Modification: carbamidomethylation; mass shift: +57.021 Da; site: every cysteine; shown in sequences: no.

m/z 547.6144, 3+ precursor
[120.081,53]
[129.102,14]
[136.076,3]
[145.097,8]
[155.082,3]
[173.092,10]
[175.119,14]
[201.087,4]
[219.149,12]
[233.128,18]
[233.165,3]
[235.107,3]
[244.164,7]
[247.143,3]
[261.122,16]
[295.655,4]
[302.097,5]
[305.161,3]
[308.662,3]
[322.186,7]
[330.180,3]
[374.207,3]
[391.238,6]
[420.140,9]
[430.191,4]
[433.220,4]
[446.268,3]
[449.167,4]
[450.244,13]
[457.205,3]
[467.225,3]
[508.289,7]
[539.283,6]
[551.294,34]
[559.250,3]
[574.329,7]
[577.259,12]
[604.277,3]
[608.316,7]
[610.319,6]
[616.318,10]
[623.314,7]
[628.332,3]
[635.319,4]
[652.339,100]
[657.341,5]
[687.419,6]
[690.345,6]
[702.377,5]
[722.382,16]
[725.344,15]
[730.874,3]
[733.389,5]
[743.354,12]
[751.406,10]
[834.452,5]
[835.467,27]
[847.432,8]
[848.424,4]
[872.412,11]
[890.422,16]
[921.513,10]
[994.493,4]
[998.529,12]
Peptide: EALKDADFVTTQFR (confidence 0.99)
Modified residues: none | Calculated monoisotopic mass: 1639.8206 Da | Precursor mass error: +0.5 ppm | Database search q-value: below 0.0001 | Source protein: 6-phospho-beta-glucosidase (BATR1942_17235, A0ABM5M2X5) | Taxon: Bacillus atrophaeus | Neutral mass: 1639.821 Da | Stretches of unproven order: E1-A2, L3-A6
Peak assignments: 652.34 is y5; 120.08 is immonium F; 551.29 is y4; 890.42 is b8; 725.34 is b7-H2O; 175.12 is y1; 450.24 is y3; 743.35 is b7; 219.15 is internal-FV-CO; 872.41 is b8-H2O; 751.41 is y6; 173.09 is a2; 322.19 is y2; 539.28 is b5-H2O; 610.32 is b6-H2O; 733.39 is y6-H2O; 302.10 is internal-DAD; 635.32 is y5-NH3; 449.17 is internal-DADF; 433.22 is y3-NH3; 430.19 is internal-KDAD; 201.09 is b2; 305.16 is y2-NH3; 247.14 is internal-FV; 628.33 is b6
Apparently also in the isolation window: PYIVDVYAR (2+), giving 261.12 is b2; 374.21 is b3; 508.29 is y4; 623.31 is y5; 722.38 is y6; 835.47 is y7; 998.53 is y8

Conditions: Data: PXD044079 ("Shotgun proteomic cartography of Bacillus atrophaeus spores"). Species: Bacillus atrophaeus ATCC 9372. Conditions of this sample: strain: ATCC 9372; material: spores; extract: SDS-PAGE single band, trypsin digest. The proteins had been digested by trypsin. Which instrument? Q Exactive HF.